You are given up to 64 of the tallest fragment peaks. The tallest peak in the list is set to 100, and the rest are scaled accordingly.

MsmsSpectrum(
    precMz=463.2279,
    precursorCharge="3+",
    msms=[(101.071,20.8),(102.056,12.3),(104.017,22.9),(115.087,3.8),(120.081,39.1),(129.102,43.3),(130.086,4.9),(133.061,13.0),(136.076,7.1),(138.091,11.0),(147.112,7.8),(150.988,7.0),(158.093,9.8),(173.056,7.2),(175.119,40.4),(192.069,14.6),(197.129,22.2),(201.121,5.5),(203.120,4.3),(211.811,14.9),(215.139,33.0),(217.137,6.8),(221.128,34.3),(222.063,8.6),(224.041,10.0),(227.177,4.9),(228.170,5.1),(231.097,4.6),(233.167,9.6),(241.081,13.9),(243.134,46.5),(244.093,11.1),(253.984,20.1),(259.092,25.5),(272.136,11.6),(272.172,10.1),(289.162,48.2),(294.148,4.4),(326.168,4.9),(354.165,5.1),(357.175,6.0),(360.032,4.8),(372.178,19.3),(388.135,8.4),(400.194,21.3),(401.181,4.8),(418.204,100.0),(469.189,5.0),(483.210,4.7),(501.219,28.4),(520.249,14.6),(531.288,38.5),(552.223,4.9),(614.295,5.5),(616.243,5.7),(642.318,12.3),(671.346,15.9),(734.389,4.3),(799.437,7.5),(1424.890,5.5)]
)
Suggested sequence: IEEEIDQIENR, probability 0.99
Calculated monoisotopic mass: 1386.6627 Da
Mass error: -0.6 ppm
Matched intensity: 56%
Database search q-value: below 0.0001
Taxon: Bacillus subtilis
Neutral mass: 1386.662 Da
Residues whose order the peaks leave open: I1-E2, I5-Q7
Peak identities: 175.119 y_1+; 289.162 y_2+; 418.204 y_3+; 531.288 y_4+; 243.134 b_2+; 372.178 b_3+; 501.219 b_4+; 158.093 y_1-NH3+; 272.136 y_2-NH3+; 400.194 y_3-H2O+; 401.181 y_3-NH3+; 642.318 y_5-NH3+; 354.165 b_3-H2O+; 483.210 b_4-H2O+; 215.139 a_2+; 231.097 internal EE-CO; 241.081 internal EE-H2O; 244.093 internal DQ; 259.092 internal EE; 357.175 internal IDQ; 388.135 internal EEE; 101.071 immonium Q; 102.056 immonium E

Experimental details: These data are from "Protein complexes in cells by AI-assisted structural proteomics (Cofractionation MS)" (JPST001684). Source species: Bacillus subtilis subsp. subtilis str. 168. Conditions of this sample: strain: 168. The digest was prepared with trypsin. The experiment used Q Exactive as its mass spectrometer.